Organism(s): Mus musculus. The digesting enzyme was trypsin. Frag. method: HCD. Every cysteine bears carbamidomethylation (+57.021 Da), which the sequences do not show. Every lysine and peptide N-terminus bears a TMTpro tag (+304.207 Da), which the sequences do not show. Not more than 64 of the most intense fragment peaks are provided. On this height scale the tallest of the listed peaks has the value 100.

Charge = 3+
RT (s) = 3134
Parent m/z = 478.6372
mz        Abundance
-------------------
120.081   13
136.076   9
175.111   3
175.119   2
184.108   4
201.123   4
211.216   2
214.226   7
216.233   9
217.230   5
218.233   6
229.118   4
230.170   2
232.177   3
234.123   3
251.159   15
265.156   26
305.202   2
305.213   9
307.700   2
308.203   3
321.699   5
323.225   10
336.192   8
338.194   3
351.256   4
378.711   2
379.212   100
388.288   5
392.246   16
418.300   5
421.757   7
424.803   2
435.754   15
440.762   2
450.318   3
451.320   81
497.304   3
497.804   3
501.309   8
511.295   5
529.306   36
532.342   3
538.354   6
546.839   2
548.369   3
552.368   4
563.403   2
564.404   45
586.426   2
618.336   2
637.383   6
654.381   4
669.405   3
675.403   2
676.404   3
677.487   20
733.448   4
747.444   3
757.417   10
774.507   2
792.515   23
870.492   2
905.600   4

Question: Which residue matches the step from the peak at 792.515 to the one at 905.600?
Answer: They sit 113.085 apart, and that matches leucine or isoleucine (L/I) (residue mass 113.084).

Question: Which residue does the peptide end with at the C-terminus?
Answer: Lysine [K].

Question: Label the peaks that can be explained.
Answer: y1 +K 451.320, y2 +L 564.404, y3 +L 677.487, y4 +D 792.515, y5 +L 905.600, b1 +S 392.246, b2 +H 529.306, b2++ 265.156, b3++ +L 321.699, b4 +D 757.417, b4++ 379.212, b5++ +L 435.754, y4-H2O 774.507, b2-H2O 511.295, a2 501.309, int. LD-CO 201.123, int. LD 229.118, tag ion 305.213

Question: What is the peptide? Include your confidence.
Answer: {"SHLDLLK": "probable", "SHLDLIK": "outside chance"}
The I/L forms fit the peaks equally well.

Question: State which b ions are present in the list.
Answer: b1, b2, b3, b4 and b5.

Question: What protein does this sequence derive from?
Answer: Brefeldin A-inhibited guanine nucleotide-exchange protein 3 (Arfgef3, Q3UGY8), residues 399 to 405 (other genes whose proteins hold it: 1).